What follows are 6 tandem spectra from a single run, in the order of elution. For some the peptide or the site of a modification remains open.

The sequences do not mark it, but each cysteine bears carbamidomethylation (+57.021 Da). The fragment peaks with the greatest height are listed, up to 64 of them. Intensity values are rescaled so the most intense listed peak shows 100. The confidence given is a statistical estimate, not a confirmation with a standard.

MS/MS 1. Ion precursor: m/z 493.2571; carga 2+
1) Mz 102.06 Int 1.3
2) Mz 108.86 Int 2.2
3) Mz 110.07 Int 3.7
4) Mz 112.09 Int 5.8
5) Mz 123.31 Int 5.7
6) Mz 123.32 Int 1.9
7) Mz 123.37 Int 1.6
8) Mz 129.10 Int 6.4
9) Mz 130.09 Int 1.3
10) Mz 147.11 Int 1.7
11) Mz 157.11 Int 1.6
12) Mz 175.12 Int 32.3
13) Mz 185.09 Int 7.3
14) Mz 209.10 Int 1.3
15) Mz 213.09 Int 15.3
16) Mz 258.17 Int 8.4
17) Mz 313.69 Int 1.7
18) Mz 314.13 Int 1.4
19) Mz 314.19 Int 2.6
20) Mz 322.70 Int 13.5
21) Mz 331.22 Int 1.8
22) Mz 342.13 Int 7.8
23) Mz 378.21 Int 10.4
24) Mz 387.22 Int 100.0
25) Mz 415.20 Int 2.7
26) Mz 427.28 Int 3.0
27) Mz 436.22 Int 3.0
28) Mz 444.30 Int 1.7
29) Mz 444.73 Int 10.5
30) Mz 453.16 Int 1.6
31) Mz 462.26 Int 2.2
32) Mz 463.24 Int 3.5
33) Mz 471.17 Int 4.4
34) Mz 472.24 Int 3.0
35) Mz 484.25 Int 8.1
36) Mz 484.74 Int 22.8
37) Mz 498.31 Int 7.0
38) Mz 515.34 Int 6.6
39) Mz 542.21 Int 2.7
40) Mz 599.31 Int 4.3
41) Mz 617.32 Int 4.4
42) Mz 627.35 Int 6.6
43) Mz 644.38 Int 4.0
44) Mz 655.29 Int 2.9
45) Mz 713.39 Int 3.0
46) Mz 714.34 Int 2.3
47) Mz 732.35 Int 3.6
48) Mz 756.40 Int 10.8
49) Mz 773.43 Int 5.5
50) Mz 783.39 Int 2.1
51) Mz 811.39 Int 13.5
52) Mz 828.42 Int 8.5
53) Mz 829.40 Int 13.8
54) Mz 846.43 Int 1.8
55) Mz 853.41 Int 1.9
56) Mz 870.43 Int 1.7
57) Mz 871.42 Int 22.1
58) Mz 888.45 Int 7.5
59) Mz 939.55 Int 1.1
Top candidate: PDEEALRR
Confidence: 0.99
Termini: one end was not made by the enzyme
Peaks accounted for: 102.06 -> imm. E, 112.09 -> imm. R-NH3, 157.11 -> y1-H2O+, 175.12 -> y1+, 185.09 -> a2+, 213.09 -> b2+, 258.17 -> y4++, 313.69 -> y5-H2O++, 314.13 -> a3+, 314.19 -> y2-NH3+, 322.70 -> y5++, 331.22 -> y2+, 342.13 -> b3+, 378.21 -> y6-H2O++, 387.22 -> y6++, 427.28 -> y3-NH3+, 436.22 -> y7-NH3++, 444.30 -> y3+, 444.73 -> y7++, 453.16 -> b4-H2O+, 471.17 -> b4+, 484.25 -> parent-H2O++, 484.74 -> parent-NH3++, 498.31 -> y4-NH3+, 515.34 -> y4+, 542.21 -> b5+, 627.35 -> y5-NH3+, 644.38 -> y5+, 655.29 -> b6+, 756.40 -> y6-NH3+, 773.43 -> y6+, 783.39 -> a7+, 811.39 -> b7+, 870.43 -> y7-H2O+, 871.42 -> y7-NH3+, 888.45 -> y7+

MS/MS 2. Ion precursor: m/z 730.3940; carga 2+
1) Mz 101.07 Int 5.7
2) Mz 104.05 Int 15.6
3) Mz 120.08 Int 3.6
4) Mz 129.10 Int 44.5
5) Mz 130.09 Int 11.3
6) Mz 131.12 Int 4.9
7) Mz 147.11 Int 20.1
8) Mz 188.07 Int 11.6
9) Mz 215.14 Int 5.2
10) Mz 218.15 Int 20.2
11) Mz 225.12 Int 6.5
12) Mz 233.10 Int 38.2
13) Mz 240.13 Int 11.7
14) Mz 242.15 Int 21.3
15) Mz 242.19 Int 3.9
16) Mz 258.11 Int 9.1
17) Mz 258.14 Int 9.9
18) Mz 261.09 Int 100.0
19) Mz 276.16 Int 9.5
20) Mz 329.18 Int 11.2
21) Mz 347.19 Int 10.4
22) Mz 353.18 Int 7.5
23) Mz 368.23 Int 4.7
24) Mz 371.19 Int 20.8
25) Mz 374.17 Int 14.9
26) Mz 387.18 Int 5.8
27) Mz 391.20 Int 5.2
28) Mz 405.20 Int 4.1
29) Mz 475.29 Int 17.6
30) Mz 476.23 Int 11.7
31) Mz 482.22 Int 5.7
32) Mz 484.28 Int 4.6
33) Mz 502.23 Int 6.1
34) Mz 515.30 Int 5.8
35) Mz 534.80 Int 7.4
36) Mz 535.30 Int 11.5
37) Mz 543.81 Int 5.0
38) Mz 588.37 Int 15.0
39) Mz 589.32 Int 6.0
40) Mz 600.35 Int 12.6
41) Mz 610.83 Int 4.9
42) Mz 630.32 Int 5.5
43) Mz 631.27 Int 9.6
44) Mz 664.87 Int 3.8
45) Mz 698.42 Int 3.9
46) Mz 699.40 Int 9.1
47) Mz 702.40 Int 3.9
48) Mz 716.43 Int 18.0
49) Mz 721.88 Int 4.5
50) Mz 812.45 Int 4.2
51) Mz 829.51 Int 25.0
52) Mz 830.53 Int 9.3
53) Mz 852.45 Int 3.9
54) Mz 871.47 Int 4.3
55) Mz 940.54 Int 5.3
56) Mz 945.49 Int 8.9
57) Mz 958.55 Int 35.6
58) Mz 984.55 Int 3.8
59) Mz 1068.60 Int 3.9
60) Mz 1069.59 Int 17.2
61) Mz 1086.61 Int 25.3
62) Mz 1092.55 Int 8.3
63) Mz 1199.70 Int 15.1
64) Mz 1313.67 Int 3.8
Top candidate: MEIQEIQLKEAK
Confidence: 0.90
Peaks accounted for: 101.07 -> imm. Q, 104.05 -> imm. M, 129.10 -> y1-H2O+, 130.09 -> y1-NH3+, 147.11 -> y1+, 218.15 -> y2+, 233.10 -> a2+, 240.13 -> int KE-H2O, 242.15 -> int IQ, 242.19 -> int LK, 258.11 -> int QE, 258.14 -> int KE, 261.09 -> b2+, 329.18 -> y3-H2O+, 347.19 -> y3+, 353.18 -> int EIQ-H2O, 371.19 -> int EIQ, 374.17 -> b3+, 475.29 -> y4+, 484.28 -> int IQEI, 502.23 -> b4+, 534.80 -> y9-H2O++, 535.30 -> y9-NH3++, 543.81 -> y9++, 588.37 -> y5+, 600.35 -> y10++, 631.27 -> b5+, 664.87 -> y11++, 698.42 -> y6-H2O+, 699.40 -> y6-NH3+, 716.43 -> y6+, 721.88 -> parent-NH3++, 829.51 -> y7+, 940.54 -> y8-H2O+, 958.55 -> y8+, 1068.60 -> y9-H2O+, 1069.59 -> y9-NH3+, 1086.61 -> y9+, 1199.70 -> y10+, 1313.67 -> b11+

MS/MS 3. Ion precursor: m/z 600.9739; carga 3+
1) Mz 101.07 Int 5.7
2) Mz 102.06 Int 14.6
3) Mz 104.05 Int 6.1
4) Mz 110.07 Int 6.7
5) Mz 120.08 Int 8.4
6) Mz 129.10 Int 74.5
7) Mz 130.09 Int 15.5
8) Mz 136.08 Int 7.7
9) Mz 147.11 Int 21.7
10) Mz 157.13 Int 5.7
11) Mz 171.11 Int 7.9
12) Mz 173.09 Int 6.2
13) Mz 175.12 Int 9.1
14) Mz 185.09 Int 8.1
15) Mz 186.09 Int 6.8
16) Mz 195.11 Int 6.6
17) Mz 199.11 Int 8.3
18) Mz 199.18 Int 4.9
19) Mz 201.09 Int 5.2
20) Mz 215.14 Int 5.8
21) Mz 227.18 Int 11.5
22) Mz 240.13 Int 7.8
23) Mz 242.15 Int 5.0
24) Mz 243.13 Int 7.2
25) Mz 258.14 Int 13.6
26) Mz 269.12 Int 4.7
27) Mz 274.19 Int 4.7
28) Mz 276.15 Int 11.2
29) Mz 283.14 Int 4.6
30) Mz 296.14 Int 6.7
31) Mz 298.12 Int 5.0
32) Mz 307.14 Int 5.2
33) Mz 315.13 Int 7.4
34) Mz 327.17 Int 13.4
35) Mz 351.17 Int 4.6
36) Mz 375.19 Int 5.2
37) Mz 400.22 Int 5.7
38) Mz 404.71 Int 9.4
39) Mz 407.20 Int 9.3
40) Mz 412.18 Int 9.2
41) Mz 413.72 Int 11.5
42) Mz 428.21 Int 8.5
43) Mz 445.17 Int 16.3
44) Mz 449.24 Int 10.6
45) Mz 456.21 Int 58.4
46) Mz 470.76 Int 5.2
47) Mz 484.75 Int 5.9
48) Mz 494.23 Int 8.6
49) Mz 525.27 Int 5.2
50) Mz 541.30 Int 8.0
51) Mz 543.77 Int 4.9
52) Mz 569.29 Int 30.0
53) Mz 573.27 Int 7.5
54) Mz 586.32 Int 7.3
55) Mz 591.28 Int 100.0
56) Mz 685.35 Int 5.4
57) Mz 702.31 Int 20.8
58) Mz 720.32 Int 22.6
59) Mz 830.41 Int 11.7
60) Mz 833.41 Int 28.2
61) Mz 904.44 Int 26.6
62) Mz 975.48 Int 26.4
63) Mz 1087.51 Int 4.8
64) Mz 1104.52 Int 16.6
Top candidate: KME[Dehydrated]EEILLLEDQNSK
Confidence: 0.15
Other candidates: KMEEE[Dehydrated]ILLLEDQNSK (0.10); KMEE[Dehydrated]EILLLEDQNSK (0.10); another sequence or form (0.65)
Too few site-determining ions to place the modification firmly.
Peaks accounted for for the first candidate: 101.07 -> imm. Q, 102.06 -> imm. E, 104.05 -> imm. M, 129.10 -> y1-H2O+, 130.09 -> y1-NH3+, 147.11 -> y1+, 296.14 -> y5++, 315.13 -> b5++, 428.21 -> b7++, 484.75 -> b8++, 541.30 -> b9++, 573.27 -> y5-H2O+, 591.28 -> y5+, 702.31 -> y6-H2O+, 720.32 -> y6+, 833.41 -> y7+

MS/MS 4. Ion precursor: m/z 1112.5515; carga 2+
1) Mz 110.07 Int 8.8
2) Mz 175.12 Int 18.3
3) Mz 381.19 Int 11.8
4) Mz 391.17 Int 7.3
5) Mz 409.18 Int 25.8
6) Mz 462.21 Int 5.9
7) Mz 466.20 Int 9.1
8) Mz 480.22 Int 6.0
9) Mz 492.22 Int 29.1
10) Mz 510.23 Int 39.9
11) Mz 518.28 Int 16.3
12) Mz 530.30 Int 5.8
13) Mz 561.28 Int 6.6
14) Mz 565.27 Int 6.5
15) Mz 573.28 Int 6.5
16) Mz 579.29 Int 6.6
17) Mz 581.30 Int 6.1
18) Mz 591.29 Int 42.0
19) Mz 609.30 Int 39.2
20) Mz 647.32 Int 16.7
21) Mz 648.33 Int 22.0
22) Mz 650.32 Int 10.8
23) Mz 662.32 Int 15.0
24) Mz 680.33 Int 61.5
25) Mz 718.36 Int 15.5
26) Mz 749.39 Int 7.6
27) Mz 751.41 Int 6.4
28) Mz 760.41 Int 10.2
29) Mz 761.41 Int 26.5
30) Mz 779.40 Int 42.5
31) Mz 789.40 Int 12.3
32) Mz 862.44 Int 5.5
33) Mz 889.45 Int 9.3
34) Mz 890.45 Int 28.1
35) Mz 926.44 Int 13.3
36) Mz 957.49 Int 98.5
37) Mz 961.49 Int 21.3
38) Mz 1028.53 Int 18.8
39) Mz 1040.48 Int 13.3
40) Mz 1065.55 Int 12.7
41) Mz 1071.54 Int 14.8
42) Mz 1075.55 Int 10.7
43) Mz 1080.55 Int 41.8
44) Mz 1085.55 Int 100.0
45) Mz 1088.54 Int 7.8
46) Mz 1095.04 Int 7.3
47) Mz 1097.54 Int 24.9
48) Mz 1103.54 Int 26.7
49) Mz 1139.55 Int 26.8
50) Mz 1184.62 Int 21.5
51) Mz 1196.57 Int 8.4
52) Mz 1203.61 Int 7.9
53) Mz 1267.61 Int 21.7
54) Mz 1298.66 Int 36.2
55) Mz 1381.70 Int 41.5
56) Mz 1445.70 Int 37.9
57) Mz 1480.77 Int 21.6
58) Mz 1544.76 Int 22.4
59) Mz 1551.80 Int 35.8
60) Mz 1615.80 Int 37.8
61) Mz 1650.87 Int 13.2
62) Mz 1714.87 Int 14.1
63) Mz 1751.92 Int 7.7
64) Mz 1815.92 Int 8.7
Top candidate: S[Phospho]NFSLAILNVGAPAAGMNAAVR
Confidence: 0.75
Other candidates: SNFS[Phospho]LAILNVGAPAAGMNAAVR (0.10); another sequence or form (0.15)
Too few site-determining ions to place the modification firmly.
Peaks accounted for for the first candidate: 175.12 -> y1+, 530.30 -> y5+, 718.36 -> y7+, 789.40 -> y8+, 926.44 -> b8+, 957.49 -> y10+, 1028.53 -> y11+, 1040.48 -> b9+, 1085.55 -> y12+, 1103.54 -> parent-H2O++, 1139.55 -> b10+, 1184.62 -> y13+, 1196.57 -> b11+, 1267.61 -> b12+, 1298.66 -> y14+

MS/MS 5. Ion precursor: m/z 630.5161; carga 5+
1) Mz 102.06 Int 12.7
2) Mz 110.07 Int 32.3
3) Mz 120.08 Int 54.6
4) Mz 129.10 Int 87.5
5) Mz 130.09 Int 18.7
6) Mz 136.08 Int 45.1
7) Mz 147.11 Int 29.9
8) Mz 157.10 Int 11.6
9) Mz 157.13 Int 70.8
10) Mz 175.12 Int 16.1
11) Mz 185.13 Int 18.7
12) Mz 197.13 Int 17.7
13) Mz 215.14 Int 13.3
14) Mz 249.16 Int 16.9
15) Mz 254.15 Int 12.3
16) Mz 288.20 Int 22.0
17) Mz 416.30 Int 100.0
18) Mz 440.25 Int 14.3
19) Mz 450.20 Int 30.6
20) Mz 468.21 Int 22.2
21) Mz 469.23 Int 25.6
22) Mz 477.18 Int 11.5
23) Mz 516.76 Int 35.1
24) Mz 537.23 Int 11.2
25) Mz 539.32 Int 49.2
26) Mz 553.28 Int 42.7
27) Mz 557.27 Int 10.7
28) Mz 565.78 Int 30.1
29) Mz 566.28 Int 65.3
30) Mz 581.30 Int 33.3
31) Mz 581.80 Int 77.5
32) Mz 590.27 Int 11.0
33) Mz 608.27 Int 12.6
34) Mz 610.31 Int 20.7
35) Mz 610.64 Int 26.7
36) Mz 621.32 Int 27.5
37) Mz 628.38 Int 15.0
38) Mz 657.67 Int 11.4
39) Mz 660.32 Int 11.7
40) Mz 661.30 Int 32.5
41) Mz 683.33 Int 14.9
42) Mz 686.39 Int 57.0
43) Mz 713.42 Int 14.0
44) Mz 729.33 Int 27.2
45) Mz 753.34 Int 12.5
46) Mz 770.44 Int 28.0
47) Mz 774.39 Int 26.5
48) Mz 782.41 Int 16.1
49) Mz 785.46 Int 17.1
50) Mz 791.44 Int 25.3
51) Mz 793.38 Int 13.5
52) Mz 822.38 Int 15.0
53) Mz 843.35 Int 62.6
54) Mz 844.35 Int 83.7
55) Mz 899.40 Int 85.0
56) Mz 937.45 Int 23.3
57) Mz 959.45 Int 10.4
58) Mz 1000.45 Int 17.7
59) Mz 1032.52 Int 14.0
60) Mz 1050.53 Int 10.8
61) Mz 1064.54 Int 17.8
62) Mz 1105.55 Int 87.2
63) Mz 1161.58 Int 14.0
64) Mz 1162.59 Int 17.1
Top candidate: ALSDHHIYLEGTLLKPNM[Oxidation]VTPGHACTQ[Deamidated]K
Confidence: 0.85
Other candidates: another sequence or form (0.15)
Peaks accounted for: 102.06 -> imm. E, 110.07 -> imm. H, 129.10 -> y1-H2O+, 130.09 -> y1-NH3+, 136.08 -> imm. Y, 147.11 -> y1+, 157.13 -> a2+, 185.13 -> b2+, 254.15 -> b3-H2O+, 450.20 -> y8++, 469.23 -> b8++, 477.18 -> int SDHH, 516.76 -> b9-H2O++, 537.23 -> y4+, 608.27 -> y5+, 660.32 -> b12-H2O++, 661.30 -> b6+, 729.33 -> y13++, 774.39 -> b7+, 782.41 -> b14++, 793.38 -> y14++, 899.40 -> y8+, 937.45 -> b8+, 1000.45 -> y9+, 1032.52 -> b9-H2O+, 1050.53 -> b9+

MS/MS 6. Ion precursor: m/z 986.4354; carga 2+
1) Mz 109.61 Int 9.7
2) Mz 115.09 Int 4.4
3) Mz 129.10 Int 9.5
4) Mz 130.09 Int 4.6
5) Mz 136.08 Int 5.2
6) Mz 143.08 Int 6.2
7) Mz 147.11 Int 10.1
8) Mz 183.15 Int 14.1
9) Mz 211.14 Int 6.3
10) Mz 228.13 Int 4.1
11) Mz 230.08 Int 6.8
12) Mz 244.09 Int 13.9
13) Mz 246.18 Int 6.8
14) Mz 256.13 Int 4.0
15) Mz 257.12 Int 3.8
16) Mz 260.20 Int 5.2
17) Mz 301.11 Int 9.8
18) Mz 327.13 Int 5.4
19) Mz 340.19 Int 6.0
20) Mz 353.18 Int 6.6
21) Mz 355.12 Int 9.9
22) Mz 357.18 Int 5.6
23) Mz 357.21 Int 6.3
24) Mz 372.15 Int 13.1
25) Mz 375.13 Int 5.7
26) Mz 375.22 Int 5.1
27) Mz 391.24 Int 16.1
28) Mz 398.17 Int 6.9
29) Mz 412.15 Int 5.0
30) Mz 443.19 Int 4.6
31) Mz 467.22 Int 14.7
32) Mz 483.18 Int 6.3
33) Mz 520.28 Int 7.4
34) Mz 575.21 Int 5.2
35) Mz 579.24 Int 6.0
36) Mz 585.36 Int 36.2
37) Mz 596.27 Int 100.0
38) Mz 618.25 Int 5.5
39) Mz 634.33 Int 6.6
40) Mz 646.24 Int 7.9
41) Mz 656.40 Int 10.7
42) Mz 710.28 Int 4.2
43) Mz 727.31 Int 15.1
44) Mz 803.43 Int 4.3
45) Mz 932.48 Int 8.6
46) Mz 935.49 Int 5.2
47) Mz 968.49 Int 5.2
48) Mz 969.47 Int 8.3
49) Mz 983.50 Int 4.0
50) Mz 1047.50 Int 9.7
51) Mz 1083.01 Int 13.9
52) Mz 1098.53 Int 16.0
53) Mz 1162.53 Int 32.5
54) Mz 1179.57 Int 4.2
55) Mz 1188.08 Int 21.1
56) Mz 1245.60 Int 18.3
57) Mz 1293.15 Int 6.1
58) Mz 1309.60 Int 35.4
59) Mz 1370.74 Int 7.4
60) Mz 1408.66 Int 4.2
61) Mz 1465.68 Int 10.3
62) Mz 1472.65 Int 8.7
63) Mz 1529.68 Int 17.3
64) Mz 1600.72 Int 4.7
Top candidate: AANDAGYFN[Deamidated]DEM[Oxidation]APIEVK
Confidence: 0.99
Peaks accounted for: 115.09 -> a2+, 129.10 -> y1-H2O+, 130.09 -> y1-NH3+, 136.08 -> imm. Y, 143.08 -> b2+, 147.11 -> y1+, 244.09 -> int DAG, 246.18 -> y2+, 257.12 -> b3+, 301.11 -> int AND, 340.19 -> int PIE, 355.12 -> b4-NH3+, 357.21 -> y3-H2O+, 372.15 -> b4+, 375.22 -> y3+, 443.19 -> b5+, 483.18 -> b6-NH3+, 585.36 -> y5+, 646.24 -> b7-NH3+, 656.40 -> y6+, 803.43 -> y7+, 932.48 -> y8+, 983.50 -> y9-CH4SO+, 1047.50 -> y9+, 1098.53 -> y10-CH4SO+, 1162.53 -> y10+, 1245.60 -> y11-CH4SO+, 1309.60 -> y11+, 1408.66 -> y12-CH4SO+, 1465.68 -> y13-CH4SO+, 1472.65 -> y12+, 1529.68 -> y13+, 1600.72 -> y14+

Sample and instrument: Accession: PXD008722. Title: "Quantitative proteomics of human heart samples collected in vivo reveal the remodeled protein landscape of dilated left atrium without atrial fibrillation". In terms of species, the sample is from Homo sapiens. Sample conditions: material: right atrium biopsy; clinical group: mitral valve regurgitation; fraction: 4. The digest was prepared with trypsin. Measured on Q Exactive (HCD).